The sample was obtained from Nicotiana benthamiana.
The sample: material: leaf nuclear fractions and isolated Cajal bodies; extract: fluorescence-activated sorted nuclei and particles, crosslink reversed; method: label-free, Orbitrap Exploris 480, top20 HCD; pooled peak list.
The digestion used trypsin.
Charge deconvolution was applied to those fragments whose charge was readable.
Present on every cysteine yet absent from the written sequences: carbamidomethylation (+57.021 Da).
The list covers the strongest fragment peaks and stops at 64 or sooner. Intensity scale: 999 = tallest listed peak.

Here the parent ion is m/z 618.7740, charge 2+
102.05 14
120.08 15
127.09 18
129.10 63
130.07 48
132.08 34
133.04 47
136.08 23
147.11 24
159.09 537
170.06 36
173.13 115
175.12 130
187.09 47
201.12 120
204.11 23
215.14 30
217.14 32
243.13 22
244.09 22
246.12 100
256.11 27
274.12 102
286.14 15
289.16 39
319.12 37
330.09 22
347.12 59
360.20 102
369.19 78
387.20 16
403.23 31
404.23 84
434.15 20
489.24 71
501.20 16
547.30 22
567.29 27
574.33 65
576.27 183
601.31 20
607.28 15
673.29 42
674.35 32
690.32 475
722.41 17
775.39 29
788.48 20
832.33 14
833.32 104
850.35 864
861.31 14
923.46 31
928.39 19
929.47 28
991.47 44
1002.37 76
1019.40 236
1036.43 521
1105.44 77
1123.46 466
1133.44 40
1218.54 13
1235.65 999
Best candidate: ISWCNSEANR (0.99)
PTMs: only the fixed ones
Error: -1.5 ppm
Matched intensity: 68%
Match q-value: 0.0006
Stretches of unproven order: none
Ions assigned: imm E (102.05), imm C(cam) (133.04), imm W (159.09), a2 (173.13), y1 (175.12), b2 (201.12), SW-CO internal (246.12), SW-H2O internal (256.11), SW internal (274.12), y2 (289.16), WC-CO internal (319.12), WC internal (347.12), y3 (360.20), b3-H2O (369.19), b3 (387.20), SWC internal (434.15), y4 (489.24), y5 (576.27), y6-NH3 (673.29), y6 (690.32), y7-H2O (832.33), y7-NH3 (833.32), y7 (850.35), y8-NH3 (1019.40), y8 (1036.43), y9-H2O (1105.44), y9 (1123.46)